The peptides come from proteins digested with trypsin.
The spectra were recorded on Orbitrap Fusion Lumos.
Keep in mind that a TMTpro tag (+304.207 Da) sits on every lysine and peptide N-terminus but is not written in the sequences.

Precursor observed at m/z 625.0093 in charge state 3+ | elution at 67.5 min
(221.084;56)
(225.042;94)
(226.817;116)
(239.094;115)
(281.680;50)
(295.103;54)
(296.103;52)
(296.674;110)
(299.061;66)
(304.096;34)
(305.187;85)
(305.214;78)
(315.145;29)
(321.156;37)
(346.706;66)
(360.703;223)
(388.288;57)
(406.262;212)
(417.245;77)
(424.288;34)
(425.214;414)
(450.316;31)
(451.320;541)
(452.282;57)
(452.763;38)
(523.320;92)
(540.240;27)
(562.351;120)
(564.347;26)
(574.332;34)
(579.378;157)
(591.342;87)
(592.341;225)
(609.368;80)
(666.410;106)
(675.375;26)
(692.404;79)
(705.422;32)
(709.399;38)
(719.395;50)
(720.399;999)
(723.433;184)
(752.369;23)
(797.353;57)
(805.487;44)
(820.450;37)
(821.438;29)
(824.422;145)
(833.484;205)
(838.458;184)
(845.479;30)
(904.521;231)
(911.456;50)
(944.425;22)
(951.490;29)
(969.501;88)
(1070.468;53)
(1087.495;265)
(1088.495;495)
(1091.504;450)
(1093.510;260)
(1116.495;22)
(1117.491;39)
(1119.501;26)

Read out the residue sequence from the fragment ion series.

Precursor neutral mass is 1872.006 Da (m/z 625.0093, charge state 3+).

y series (read from the C-terminus; start 19.018, water plus a proton):
y1 451.320: +432.302 = K(+304.21)
y2 579.378: +128.058 = Q
y3 666.410: +87.032 = S
y4 723.433: +57.023 = G
y5 838.458: +115.025 = D
y6 969.501: +131.043 = M
Going from the last y ion to the whole peptide (MH+): 903.51 = a gap of unknown composition

b series from the N-terminal end, starting value H+ (1.007):
b1 406.262: +405.255 = T with the terminal +304.21
b2 592.341: +186.079 = W
b3 720.399: +128.058 = Q
b4 833.484: +113.085 = L/I
b5 904.521: +71.037 = A

Matched to TWQIAMDGSQK, 1872.006 Da calc. The ladders do not distinguish L from I.

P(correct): 0.99
Annotation: 281.680 -> y2-NH3++, 304.096 -> internal MDG, 305.214 -> cleaved tag, 315.145 -> internal WQ, 406.262 -> b1+, 451.320 -> y1+, 562.351 -> y2-NH3+, 564.347 -> a2+, 574.332 -> b2-H2O+, 579.378 -> y2+, 592.341 -> b2+, 666.410 -> y3+, 692.404 -> a3+, 705.422 -> y4-H2O+, 720.399 -> b3+, 723.433 -> y4+, 805.487 -> a4+, 820.450 -> y5-H2O+, 821.438 -> y5-NH3+, 833.484 -> b4+, 838.458 -> y5+, 904.521 -> b5+, 951.490 -> y6-H2O+, 969.501 -> y6+
Looks chimeric with: FAWDSYR/2 at m/z 624.82, with 425.214 -> y3+, 523.320 -> b2+, 540.240 -> y4+, 709.399 -> b3+, 797.353 -> y6+, 824.422 -> b4+, 911.456 -> b5+